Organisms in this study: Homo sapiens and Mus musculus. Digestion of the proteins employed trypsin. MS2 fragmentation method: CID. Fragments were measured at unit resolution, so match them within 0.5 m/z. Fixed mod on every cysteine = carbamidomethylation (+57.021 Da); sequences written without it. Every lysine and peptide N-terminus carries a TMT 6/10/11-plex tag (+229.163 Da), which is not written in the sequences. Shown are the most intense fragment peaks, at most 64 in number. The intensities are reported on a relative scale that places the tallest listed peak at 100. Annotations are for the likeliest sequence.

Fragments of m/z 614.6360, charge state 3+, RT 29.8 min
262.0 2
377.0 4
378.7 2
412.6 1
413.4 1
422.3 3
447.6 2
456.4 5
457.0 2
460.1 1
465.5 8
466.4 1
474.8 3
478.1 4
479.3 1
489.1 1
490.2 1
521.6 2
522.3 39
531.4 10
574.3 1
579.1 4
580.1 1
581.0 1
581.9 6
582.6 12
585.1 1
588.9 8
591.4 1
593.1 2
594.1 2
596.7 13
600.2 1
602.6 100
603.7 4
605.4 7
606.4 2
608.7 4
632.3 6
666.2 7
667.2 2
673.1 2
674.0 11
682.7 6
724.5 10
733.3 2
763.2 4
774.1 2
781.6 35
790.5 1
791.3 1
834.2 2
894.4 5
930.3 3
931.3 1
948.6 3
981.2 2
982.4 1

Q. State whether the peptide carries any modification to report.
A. None to report.

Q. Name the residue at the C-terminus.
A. Arginine (R)

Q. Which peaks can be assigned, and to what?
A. y2 = 262.0, y3 = 377.0, y4 = 478.1, y5 = 579.1, y6 = 666.2, y8 = 894.4, y9 = 981.2, b8²⁺ = 474.8, b9²⁺ = 531.4, b10²⁺ = 588.9, b11²⁺ = 632.3, b12²⁺ = 682.7, y7-H2O = 763.2, b9-H2O²⁺ = 522.3, b12-H2O²⁺ = 674.0, b13-H2O²⁺ = 724.5, b14-H2O²⁺ or y7 = 781.6, precursor-H2O³⁺ = 608.7, y4+i = 479.3, y5+i = 580.1, y6+i = 667.2

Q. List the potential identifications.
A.
  TASPSTSSIDSTTDSR, confident, 99%